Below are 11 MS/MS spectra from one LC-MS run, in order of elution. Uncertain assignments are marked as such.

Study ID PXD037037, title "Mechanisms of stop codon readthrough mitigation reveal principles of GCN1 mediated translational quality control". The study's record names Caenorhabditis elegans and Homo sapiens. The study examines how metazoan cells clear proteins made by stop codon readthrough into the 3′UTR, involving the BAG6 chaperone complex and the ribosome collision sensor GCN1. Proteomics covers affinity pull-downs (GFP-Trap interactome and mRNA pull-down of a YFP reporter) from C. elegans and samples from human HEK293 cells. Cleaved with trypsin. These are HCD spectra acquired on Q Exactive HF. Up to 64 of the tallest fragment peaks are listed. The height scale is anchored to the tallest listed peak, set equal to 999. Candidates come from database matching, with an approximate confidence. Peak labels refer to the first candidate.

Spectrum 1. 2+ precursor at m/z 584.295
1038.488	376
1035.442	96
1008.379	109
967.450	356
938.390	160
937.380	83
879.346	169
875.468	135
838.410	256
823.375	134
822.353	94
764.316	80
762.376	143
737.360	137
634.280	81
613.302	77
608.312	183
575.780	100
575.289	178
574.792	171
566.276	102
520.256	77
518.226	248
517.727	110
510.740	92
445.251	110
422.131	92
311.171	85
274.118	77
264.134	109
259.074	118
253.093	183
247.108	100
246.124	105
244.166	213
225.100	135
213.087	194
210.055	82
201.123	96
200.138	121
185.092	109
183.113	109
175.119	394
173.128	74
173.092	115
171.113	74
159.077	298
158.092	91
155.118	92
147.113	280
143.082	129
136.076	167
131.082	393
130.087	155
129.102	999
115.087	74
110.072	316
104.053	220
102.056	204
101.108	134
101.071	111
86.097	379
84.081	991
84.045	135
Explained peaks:
ion	m/z
E-H2O immonium	84.045
K-NH3 immonium	84.081
a1	101.108
E immonium	102.056
Y immonium	136.076
y1-NH3	158.092
y1	175.119
b2-NH3	183.113
b2	200.138
b3-H2O	311.171
y4	445.251
y9-H2O++	510.740
prec-H2O++	574.792
prec-NH3++	575.289
y5	608.312
y6	737.360
y7	838.410
y8	967.450
y9	1038.488
Top candidate: KAETEYGNVR as its M+1 isotope (0.99)
Cleavages seen: 7 of 9
Taxon: Caenorhabditis elegans
Stretches of unproven order: G7-V9

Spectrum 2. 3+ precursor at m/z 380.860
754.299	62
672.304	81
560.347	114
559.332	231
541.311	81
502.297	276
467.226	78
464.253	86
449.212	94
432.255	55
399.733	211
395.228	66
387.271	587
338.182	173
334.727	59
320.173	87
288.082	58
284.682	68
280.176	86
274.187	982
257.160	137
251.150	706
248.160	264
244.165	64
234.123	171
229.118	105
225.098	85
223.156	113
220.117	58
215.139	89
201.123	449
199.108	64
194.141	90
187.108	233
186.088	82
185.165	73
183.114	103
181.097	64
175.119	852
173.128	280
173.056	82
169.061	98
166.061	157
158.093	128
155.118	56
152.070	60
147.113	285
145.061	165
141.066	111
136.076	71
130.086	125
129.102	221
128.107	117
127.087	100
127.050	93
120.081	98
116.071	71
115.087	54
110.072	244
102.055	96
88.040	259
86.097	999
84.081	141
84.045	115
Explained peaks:
ion	m/z
E-H2O immonium	84.045
L/I immonium	86.097
D immonium	88.040
E immonium	102.055
H immonium	110.072
int N(+0.98)G-CO	145.061
y1-NH3	158.093
int N(+0.98)G	173.056
y1	175.119
y3++	194.141
int DL-CO	201.123
a2	223.156
int HS	225.098
int DL	229.118
b2	251.150
y2-NH3	257.160
y2	274.187
int N(+0.98)GD	288.082
b3-H2O	320.173
b3	338.182
y3	387.271
b4-H2O	449.212
b4	467.226
y4	502.297
y5-H2O	541.311
b7	754.299
Top candidate: LHSEN(+0.98)GDLVR (0.95)
Cleavages seen: 7 of 9
Taxon: Caenorhabditis elegans
Stretches of unproven order: L1-H2, N5-G6

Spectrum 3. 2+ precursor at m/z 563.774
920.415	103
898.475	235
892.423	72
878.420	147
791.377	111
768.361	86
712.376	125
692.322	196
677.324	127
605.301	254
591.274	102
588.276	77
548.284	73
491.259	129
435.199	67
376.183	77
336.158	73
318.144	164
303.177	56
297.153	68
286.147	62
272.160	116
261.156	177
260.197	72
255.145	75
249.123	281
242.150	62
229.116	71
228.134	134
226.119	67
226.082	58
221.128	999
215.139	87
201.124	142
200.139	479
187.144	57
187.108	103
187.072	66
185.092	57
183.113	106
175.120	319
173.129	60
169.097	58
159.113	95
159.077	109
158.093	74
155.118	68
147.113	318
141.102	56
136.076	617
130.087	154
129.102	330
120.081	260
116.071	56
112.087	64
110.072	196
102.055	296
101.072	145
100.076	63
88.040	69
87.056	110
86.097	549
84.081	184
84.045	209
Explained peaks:
ion	m/z
K-NH3 immonium	84.081
N immonium	87.056
D immonium	88.040
F immonium	120.081
y1-H2O	129.102
y1-NH3	130.087
y1	147.113
a2	221.128
b2	249.123
y2	261.156
b3-H2O	318.144
b3	336.158
y3	376.183
y6	591.274
y7	692.322
y9	878.420
Top candidate: TFSVTGSADNK (0.99)
Cleavages seen: 7 of 10
Taxon: Caenorhabditis elegans
Cleavage: one end was not made by the enzyme
Stretches of unproven order: T1-F2, G6-A8

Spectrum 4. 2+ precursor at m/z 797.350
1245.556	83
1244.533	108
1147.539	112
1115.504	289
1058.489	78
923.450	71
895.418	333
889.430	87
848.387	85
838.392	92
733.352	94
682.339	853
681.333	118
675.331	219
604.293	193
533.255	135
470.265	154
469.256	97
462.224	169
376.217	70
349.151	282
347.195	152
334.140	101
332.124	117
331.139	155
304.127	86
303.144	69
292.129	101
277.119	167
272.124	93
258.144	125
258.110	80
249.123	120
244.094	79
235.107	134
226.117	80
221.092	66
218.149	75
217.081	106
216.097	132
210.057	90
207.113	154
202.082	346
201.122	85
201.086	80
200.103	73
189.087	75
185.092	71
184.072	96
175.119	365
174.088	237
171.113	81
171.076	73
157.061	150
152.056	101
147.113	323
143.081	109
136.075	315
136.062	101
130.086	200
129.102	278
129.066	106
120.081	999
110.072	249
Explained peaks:
ion	m/z
F immonium	120.081
y1-H2O	129.102
y1-NH3	130.086
Y immonium	136.075
int AA	143.081
y1	147.113
a2	174.088
b2-H2O	184.072
int AE	201.086
b2	202.082
int SF-CO	207.113
int GY	221.092
int SF	235.107
int FE-CO	249.123
int AAD	258.110
y2-H2O	258.144
int FE	277.119
int GYA	292.129
b3-H2O	331.139
b3-NH3	332.124
int FEG	334.140
y3	347.195
b3	349.151
y4	462.224
y5	533.255
y6	604.293
y7	675.331
y8	838.392
y9	895.418
y10	1058.489
y11	1115.504
y12	1244.533
Top candidate: NSFEGYGYAAADAEK as its M+1 isotope (0.99)
Cleavages seen: 12 of 14
Taxon: Caenorhabditis elegans
Stretches of unproven order: N1-S2, A13-E14

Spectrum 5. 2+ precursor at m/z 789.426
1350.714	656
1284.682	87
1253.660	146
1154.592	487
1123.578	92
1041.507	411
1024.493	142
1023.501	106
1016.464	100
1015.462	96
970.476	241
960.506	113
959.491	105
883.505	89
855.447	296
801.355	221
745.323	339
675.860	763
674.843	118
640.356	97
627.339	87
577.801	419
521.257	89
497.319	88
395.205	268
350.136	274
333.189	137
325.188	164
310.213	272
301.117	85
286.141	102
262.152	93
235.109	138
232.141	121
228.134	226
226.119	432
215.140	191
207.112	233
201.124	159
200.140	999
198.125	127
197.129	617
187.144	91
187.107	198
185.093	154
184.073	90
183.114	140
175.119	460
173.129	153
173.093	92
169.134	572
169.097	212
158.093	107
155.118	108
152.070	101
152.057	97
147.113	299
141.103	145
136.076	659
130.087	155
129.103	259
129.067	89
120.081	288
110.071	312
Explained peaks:
ion	m/z
H immonium	110.071
y1-NH3	158.093
int PV-CO	169.134
int IS-CO	173.129
y1	175.119
int IS-H2O	183.114
int PV	197.129
a2	200.140
int IS	201.124
b2	228.134
y2	262.152
int IPV	310.213
b3	325.188
y9++	521.257
y10++	577.801
y11++	627.339
y5	640.356
y12++	675.860
y7	855.447
y8	970.476
y9-H2O	1023.501
y9-NH3	1024.493
y9	1041.507
y10	1154.592
y11	1253.660
y12	1350.714
Top candidate: NIPVLADTNHQISR (0.99)
Cleavages seen: 9 of 13
Taxon: Caenorhabditis elegans
Cleavage: one end was not made by the enzyme
Stretches of unproven order: N1-I2, T8-N9, H10-I12

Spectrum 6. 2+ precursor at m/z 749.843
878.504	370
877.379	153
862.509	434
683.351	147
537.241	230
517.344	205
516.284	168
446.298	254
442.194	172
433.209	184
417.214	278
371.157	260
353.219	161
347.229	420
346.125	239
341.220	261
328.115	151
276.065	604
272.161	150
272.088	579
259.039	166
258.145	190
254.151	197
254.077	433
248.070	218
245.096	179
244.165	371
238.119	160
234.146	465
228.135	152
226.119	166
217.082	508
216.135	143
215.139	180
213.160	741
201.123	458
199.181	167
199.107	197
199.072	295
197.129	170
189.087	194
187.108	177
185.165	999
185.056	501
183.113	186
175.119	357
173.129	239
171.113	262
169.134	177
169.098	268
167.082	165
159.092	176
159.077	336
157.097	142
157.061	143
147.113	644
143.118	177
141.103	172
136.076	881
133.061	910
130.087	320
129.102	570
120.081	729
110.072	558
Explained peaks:
ion	m/z
F immonium	120.081
y1-H2O	129.102
y1-NH3	130.087
y1	147.113
y2-H2O	216.135
y2	234.146
a2	248.070
b2	276.065
int SEE-H2O	328.115
int SEE	346.125
y3	347.229
int P(+15.99)TFA	433.209
y4	446.298
y8	878.504
Top candidate: DC(+57.02)SEEP(+15.99)TFAVLSK (0.65)

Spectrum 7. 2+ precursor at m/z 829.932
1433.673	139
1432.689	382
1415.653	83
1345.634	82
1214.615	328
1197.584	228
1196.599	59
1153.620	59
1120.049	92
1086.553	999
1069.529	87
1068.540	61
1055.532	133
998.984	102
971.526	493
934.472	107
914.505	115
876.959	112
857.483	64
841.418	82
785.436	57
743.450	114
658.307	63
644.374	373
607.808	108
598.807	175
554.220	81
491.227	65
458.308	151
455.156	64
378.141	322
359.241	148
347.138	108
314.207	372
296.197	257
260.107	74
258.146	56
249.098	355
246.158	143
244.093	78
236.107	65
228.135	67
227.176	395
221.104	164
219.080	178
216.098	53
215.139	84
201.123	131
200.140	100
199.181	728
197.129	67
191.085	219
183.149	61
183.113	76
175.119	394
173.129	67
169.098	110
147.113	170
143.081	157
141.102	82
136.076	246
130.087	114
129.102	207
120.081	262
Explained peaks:
ion	m/z
int IS-CO	173.129
y1	175.119
int IS-H2O	183.113
int SM-CO	191.085
a2	199.181
int IS	201.123
int QN(+0.98)-CO	216.098
int SM	219.080
b2	227.176
int QN(+0.98)	244.093
y2	246.158
int MQ	260.107
b3-H2O	296.197
b3	314.207
int SMQ	347.138
y3	359.241
y4	458.308
y12-H2O++	598.807
y12++	607.808
y6	644.374
y7	743.450
y8	857.483
y9	914.505
y10	971.526
y11-H2O	1068.540
y11-NH3	1069.529
y11	1086.553
y12-H2O	1196.599
y12-NH3	1197.584
y12	1214.615
y14-NH3	1415.653
y14	1432.689
Top candidate: IISMQN(+0.98)GGNVGEVLAR (0.99)
Cleavages seen: 13 of 15
Taxon: Caenorhabditis elegans
Stretches of unproven order: G11-E12

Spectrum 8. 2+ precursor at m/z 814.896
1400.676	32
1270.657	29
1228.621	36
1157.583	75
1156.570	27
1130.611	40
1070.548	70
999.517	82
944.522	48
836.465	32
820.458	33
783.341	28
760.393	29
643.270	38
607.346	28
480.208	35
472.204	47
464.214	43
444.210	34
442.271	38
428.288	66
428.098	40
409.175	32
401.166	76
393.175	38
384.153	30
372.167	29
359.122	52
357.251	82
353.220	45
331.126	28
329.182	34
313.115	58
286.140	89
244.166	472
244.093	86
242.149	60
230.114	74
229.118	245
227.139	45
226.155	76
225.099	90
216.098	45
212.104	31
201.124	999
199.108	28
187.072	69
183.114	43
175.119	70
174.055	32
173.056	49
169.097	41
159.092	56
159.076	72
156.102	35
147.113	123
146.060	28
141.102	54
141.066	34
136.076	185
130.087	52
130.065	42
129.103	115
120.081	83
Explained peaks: none made
Top candidate: none found

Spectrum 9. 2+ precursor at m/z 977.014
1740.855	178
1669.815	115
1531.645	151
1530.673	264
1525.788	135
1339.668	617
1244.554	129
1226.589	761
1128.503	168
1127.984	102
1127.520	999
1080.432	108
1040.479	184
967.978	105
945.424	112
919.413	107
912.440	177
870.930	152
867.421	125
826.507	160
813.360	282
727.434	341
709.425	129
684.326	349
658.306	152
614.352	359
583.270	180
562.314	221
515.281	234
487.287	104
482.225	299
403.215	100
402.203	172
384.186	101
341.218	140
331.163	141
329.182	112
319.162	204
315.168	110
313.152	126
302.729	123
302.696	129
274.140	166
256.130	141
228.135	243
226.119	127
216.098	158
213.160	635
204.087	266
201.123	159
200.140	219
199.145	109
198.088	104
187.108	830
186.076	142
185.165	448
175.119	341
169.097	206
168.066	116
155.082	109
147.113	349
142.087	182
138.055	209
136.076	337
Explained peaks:
ion	m/z
Y immonium	136.076
y1	147.113
int VS-H2O	169.097
a2	185.165
int VS	187.108
int SQ-H2O	198.088
int QV-CO	200.140
b2	213.160
int SQ	216.098
int QV	228.135
int SK(+58.01)-H2O	256.130
int SK(+58.01)	274.140
int GSK(+58.01)-H2O	313.152
int VSQ	315.168
y3	319.162
int LAGS	329.182
int GSK(+58.01)	331.163
b4	341.218
y4	482.225
b11-NH3++	562.314
y5	583.270
b6	614.352
y6	684.326
b7-H2O	709.425
b7	727.434
y7	813.360
b8	826.507
y16++	870.930
y8	912.440
y9	1040.479
y10	1127.520
y11	1226.589
y12	1339.668
y13	1525.788
y15	1669.815
y16	1740.855
Top candidate: VLAGSK(+58.01)LVSQVETTYGDK (0.75)

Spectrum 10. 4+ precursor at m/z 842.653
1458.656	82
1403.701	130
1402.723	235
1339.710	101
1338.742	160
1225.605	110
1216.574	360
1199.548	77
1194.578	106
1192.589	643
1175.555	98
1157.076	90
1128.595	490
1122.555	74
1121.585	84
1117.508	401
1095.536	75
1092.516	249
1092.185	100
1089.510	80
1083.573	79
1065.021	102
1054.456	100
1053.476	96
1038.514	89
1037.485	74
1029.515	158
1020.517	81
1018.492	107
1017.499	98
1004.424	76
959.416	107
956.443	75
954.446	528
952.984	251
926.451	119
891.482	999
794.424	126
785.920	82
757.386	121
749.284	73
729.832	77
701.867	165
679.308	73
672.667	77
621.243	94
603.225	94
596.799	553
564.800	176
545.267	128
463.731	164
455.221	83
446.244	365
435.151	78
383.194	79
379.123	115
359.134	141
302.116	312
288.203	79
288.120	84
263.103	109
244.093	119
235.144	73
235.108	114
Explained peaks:
ion	m/z
int DF-CO	235.108
int DQ	244.093
int DF	263.103
y2	288.203
int PGM(+15.99)	302.116
int WGD	359.134
int GDFD	435.151
y8++	446.244
y11-CH4SO++	564.800
y11++	596.799
y13++	701.867
y14-NH3++	757.386
y7	794.424
y8	891.482
a9	926.451
b9	954.446
y9	1038.514
a10	1089.510
y10	1095.536
b10	1117.508
y11-CH4SO	1128.595
y11-NH3	1175.555
y11	1192.589
b11-NH3	1199.548
b11	1216.574
y13	1402.723
Top candidate: LTAC(+57.02)HSGNIYVWGDFDQPLPGM(+15.99)PPNGTHLR as its M+1 isotope (0.85)
Cleavages seen: 10 of 29
Taxon: Caenorhabditis elegans
Stretches of unproven order: L1-I9, W12-Q17, P18-L19, P24-H28, L29-R30

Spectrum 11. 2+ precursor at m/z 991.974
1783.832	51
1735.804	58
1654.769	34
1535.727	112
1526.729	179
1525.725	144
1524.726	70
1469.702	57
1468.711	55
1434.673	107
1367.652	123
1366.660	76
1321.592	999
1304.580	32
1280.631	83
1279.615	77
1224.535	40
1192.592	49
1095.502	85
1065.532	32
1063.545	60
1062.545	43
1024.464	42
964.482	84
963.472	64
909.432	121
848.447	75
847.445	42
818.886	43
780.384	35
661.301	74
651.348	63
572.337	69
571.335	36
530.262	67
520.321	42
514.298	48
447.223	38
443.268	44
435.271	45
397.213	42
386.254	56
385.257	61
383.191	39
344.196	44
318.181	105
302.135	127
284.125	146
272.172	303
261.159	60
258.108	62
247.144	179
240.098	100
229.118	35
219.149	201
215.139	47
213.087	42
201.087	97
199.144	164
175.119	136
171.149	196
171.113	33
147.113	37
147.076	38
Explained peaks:
ion	m/z
int VA	171.113
y1	175.119
int AE	201.087
int TL	215.139
a2	219.149
b2	247.144
int LF	261.159
int AET-H2O	284.125
int AET	302.135
b3	318.181
y3	435.271
b4	447.223
b5-H2O	530.262
y5	651.348
y11++	661.301
y6	780.384
y7	909.432
y8	1024.464
y9	1095.502
y10	1224.535
y11-NH3	1304.580
y11	1321.592
y12	1434.673
y13	1535.727
y15	1735.804
Top candidate: FVAETLPEADEESELFR as its M+1 isotope (0.99)
Cleavages seen: 13 of 16
Taxon: Caenorhabditis elegans
Stretches of unproven order: F1-V2, S13-E14, L15-F16